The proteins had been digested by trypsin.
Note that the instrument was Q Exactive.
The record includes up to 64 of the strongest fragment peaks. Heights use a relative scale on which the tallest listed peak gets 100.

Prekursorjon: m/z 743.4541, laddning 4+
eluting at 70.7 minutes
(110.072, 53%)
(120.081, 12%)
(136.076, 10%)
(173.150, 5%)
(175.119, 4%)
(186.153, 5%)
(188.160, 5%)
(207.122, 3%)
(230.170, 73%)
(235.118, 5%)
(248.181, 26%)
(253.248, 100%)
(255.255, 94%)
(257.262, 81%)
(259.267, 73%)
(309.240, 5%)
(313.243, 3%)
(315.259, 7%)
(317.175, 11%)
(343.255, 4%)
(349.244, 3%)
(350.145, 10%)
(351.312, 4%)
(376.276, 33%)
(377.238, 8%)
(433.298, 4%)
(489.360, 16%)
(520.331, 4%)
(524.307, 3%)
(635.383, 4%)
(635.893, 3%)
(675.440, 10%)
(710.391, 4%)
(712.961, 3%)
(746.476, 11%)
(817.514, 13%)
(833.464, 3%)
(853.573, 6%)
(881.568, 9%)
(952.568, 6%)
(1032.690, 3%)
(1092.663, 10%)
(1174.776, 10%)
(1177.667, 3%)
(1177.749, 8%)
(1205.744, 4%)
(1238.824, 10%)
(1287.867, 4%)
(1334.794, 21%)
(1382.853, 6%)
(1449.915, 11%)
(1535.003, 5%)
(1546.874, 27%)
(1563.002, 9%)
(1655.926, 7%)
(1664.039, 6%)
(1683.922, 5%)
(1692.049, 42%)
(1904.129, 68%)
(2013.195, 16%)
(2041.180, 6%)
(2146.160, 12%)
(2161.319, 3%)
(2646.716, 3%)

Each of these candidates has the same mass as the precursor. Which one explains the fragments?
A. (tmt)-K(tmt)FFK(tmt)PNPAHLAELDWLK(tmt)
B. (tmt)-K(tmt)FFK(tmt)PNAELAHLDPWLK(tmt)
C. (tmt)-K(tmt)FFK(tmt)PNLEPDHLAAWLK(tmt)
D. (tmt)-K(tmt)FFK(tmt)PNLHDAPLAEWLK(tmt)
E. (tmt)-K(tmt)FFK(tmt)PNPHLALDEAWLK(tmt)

(tmt)-K(tmt)FFK(tmt)PNLEPDHLAAWLK(tmt), option C. Looking at matched b and y ions, we get 6 for A, 6 for B, 14 for C, 7 for D and 7 for E.

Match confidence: 98%
Fragment ions: y1 +K(tmt) (376.276), y2 +L (489.360), y3 +W (675.440), y4 +A (746.476), y5 +A (817.514), b3 +(tmt)-K(tmt)FF (881.568), b4 +K(tmt) (1238.824), b6 +PN (1449.915), b7 +L (1563.002), b8 +E (1692.049), b10 +PD (1904.129), b10^2 (952.568), b10^3 (635.383), b11 +H (2041.180), a3 (853.573), a7 (1535.003), a11 (2013.195), int. PDH (350.145), imm(H) (110.072), imm(F) (120.081), intact tag (230.170)